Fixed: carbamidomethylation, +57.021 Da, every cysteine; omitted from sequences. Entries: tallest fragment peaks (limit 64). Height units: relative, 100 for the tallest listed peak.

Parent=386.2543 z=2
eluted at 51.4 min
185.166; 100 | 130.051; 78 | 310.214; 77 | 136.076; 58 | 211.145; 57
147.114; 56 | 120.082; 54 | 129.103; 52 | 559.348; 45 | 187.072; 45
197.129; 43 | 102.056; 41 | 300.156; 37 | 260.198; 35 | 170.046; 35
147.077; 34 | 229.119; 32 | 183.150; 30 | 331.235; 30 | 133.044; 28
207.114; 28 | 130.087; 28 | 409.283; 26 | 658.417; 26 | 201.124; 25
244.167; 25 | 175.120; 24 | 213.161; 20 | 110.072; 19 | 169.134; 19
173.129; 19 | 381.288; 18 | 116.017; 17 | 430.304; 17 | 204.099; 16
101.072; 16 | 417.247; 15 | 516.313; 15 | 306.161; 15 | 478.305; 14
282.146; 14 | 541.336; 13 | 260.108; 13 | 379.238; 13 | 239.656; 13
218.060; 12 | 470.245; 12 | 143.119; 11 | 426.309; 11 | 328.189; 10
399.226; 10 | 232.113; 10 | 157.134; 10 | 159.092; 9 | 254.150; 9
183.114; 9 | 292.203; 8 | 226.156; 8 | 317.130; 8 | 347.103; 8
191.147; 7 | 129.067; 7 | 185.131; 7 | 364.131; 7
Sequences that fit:
* LVEVALK (0.99)
Mods: none
Theoretical neutral mass: 770.4902 Da
Backbone bonds with an ion: 6 of 6
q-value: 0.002
Protein match: Malate dehydrogenase (MDH1-3, Q5A5S6)
Position in protein: 318-324
Neutral mass: 770.494 Da
Labelled peaks:
y1+ 147.114
y2+ 260.198
y3+ 331.235
y4+ 430.304
y5+ 559.348
y6+ 658.417
b2+ 213.161
y1-H2O+ 129.103
y1-NH3+ 130.087
y5-H2O+ 541.336
a2+ 185.166
EVA-H2O internal 282.146
EVA internal 300.156
VEV internal 328.189
VEVA internal 399.226
E immonium 102.056

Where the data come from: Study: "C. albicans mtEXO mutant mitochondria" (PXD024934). The sample material stems from Candida albicans. Recorded for this sample: material: isolated mitochondria; extract: FASP trypsin digest. The proteins underwent trypsin digestion. The measurements used LTQ Orbitrap Elite as the mass spectrometer and HCD for fragmentation.